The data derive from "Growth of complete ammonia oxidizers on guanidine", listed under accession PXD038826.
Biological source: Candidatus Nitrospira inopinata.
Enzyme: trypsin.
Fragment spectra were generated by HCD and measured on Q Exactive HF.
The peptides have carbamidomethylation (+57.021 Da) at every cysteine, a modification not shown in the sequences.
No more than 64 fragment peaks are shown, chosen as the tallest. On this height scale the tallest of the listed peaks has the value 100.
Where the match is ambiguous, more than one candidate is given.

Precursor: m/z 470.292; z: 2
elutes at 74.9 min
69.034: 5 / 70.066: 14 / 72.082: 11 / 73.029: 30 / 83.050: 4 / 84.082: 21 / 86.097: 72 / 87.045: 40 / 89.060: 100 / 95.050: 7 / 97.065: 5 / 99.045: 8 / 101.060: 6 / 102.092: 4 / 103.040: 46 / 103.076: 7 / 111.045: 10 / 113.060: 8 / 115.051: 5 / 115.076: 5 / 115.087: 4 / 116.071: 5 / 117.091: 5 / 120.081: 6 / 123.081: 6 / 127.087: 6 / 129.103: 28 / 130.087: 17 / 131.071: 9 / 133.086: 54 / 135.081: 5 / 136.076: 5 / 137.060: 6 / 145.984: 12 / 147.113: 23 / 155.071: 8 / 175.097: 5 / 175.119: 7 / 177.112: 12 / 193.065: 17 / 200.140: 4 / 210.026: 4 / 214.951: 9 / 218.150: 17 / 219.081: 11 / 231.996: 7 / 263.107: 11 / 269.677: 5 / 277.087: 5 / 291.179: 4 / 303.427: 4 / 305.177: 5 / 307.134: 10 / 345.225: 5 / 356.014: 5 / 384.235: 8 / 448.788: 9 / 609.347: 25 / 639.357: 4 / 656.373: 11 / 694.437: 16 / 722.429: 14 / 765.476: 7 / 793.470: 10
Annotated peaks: 147.113 = y1; 218.150 = y2; 115.051 = b1; 384.235 = b3; 609.347 = b5; 305.177 = b5^2+; 722.429 = b6; 793.470 = b7; 129.103 = y1-18; 130.087 = y1-17; 200.140 = a2; 694.437 = a6; 765.476 = a7; 70.066 = imm P; 84.082 = imm K-17; 86.097 = imm L/I
Hits:
1) (carb)-ALRPQIAK (65%)
Precursor neutral mass: 938.569 Da